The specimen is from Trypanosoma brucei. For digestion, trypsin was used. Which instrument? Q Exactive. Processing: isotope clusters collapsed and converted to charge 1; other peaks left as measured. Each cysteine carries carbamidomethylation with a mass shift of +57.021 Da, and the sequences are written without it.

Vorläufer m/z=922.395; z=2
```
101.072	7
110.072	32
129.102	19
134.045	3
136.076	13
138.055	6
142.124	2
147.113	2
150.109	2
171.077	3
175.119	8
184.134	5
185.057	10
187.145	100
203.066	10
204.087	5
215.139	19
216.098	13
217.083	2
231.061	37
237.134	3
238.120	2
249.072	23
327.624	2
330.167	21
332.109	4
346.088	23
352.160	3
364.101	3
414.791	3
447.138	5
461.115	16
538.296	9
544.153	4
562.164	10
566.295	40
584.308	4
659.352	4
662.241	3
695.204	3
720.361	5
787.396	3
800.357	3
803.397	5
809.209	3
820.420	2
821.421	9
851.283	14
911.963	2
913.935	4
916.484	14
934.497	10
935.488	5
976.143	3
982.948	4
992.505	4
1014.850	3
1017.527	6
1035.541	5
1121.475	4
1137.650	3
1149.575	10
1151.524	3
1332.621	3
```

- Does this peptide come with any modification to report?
  No modifications to list.

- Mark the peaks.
    134.045 y1
  249.072 y2
  364.101 y3
  695.204 y6
  215.139 b2
  330.167 b3
  566.295 b5
  720.361 b7
  821.421 b8
  934.497 b9
  1035.541 b10
  1149.575 b11
  231.061 y2-H2O
  346.088 y3-H2O
  461.115 y4-H2O
  803.397 b8-H2O
  916.484 b9-H2O
  1017.527 b10-H2O
  187.145 a2
  538.296 a5
  216.098 int(TN)
  217.083 int(TD)
  237.134 int(VH)
  332.109 int(TDD)
  352.160 int(DVH)
  447.138 int(TDDD)
  584.308 int(PGTITN)
  110.072 H immonium

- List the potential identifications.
  1. TIDVHPGTITNTDDDDD (99%)

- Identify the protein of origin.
  Intraflagellar transport complex B protein 46 C terminal (Tb06.5F5.860, Q583M4), residues 160 to 176.

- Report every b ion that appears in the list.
  b2, b3, b5, b7, b8, b9, b10 and b11.